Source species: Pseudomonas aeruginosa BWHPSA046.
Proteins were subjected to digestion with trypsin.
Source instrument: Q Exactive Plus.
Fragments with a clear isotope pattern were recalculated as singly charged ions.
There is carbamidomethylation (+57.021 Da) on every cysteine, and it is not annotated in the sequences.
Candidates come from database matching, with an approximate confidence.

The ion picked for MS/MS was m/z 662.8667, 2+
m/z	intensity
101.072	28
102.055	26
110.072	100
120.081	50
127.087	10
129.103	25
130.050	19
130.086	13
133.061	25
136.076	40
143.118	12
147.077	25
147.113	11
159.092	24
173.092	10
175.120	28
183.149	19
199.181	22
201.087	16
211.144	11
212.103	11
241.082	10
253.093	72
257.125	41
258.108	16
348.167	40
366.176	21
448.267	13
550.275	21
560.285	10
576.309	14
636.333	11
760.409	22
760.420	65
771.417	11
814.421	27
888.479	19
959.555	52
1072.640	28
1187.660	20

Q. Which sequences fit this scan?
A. HDLPLINIFDK (prob. 0.99)

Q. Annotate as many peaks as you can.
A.
110.072,immonium H
120.081,immonium F
129.103,y1-H2O
130.086,y1-NH3
147.113,y1
183.149,int. LP-CO
211.144,int. LP
253.093,b2
348.167,b3-H2O
366.176,b3
576.309,b5
636.333,y5
959.555,y8
1072.640,y9
1187.660,y10